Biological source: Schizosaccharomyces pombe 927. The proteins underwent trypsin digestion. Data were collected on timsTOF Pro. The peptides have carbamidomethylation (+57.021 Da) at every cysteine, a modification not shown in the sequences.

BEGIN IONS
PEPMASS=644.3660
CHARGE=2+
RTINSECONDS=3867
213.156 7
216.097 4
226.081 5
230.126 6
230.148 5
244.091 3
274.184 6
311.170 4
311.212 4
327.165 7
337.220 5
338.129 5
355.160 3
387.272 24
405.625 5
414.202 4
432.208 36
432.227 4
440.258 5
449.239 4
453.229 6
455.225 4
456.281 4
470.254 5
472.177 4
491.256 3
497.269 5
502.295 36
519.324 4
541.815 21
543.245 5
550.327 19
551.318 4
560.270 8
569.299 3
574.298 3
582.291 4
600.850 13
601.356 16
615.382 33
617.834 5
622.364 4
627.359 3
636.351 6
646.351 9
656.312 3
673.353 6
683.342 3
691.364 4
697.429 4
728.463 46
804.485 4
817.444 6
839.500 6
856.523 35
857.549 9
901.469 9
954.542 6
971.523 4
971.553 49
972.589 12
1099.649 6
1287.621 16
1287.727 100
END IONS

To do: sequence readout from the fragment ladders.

The precursor at m/z 644.3660, charge 2+, has a neutral mass of 1286.717 Da.

y series, C-terminal residue first, counted from water plus a proton (19.018):
y2 274.184: +255.166 = a gap (could be R + V, in either order)
y3 387.272: +113.088 = L/I
y4 502.295: +115.023 = D
y5 615.382: +113.087 = L/I
y6 728.463: +113.081 = L/I
y7 856.523: +128.060 = Q
y8 971.553: +115.030 = D
y9 1099.649: +128.096 = K
From: last y ion; to: whole peptide (MH+); difference: 188.08 = a gap (could be G + M, or S + T, in either order)

b series from the N-terminal end, starting value H+ (1.007):
b 432.208: +431.201 = a gap that this step does not resolve
b 560.270: +128.062 = Q
b 673.353: +113.083 = L/I
b 901.469: +228.116 = a gap (could be D + L/I, or E + V, in either order)
How far from the last b ion to MH+ minus water? 368.25 = a gap that this step does not resolve

The steps fix <188.08>KDQLLDL<255.166>, where a mass stands for residues that they leave open. Mass does not tell L from I, so L stands for either.

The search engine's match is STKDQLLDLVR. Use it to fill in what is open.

188.08 Da is ST, whose residues add up to 188.080.
255.166 Da is VR, whose residues add up to 255.170.
Its calculated mass is 1286.719 Da, and the precursor gives 1286.717.

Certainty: 0.99
Peak annotations:
274.184 y2
387.272 y3
502.295 y4
615.382 y5
728.463 y6
856.523 y7
971.553 y8
1099.649 y9
550.327 y9++
600.850 y10++
432.208 b4
560.270 b5
673.353 b6
901.469 b8
839.500 y7-NH3
541.815 y9-NH3++
414.202 b4-H2O
543.245 b5-NH3
1287.727 precursor
216.097 internal DQ-CO
230.148 internal TK
244.091 internal DQ
601.356 y10++ isotope